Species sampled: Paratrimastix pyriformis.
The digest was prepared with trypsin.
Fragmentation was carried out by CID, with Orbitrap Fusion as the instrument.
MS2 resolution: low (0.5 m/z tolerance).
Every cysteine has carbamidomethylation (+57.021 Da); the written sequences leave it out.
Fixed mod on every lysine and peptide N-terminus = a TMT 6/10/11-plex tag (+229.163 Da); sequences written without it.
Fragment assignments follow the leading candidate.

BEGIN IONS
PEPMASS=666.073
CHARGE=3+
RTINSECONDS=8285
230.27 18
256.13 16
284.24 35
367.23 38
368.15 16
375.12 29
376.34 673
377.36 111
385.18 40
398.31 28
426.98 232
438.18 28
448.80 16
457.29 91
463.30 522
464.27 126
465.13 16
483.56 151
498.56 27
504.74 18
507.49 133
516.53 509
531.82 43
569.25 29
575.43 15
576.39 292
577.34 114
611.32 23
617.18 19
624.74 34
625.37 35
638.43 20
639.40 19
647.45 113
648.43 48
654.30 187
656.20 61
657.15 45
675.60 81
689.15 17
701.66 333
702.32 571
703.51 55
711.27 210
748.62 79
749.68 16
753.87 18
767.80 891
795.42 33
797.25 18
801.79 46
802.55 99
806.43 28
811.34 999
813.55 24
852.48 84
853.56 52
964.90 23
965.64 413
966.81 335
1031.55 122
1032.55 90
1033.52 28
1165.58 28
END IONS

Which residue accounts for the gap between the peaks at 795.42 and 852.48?
The residue mass of glycine (G) is 57.02, which matches the gap of 57.06.

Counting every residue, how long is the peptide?
Peptide length = 14 residues.

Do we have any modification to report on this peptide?
No reportable modification.

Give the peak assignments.
376.34 [y1], 377.36 [y1 13C], 426.98 [b6 2+], 457.29 [b2], 463.30 [y2], 464.27 [y2 13C], 483.56 [b7 2+], 507.49 [y7-H2O 2+], 516.53 [y7 2+], 531.82 [b8 2+], 576.39 [y3], 577.34 [y3 13C], 647.45 [y4], 648.43 [y4 13C], 675.60 [b10 2+], 711.27 [b11 2+], 748.62 [y5], 749.68 [y5 13C], 767.80 [b12 2+], 795.42 [b5], 811.34 [b13 2+], 852.48 [b6], 853.56 [b6 13C], 965.64 [b7], 1031.55 [y7], 1032.55 [y7 13C]

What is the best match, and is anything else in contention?
QVPLQGLPWTAISK
Reliability: very strong

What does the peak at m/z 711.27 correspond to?
The annotation at m/z 711.27 is b11 2+, which stands for the first 11 residues (QVPLQGLPWTA), charge 2+.

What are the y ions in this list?
y1, y2, y3, y4, y5 and y7.

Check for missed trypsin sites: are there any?
Zero missed sites.

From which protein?
Myb-like domain-containing protein (PAPYR_9068, A0ABQ8U989), residues 182 to 195.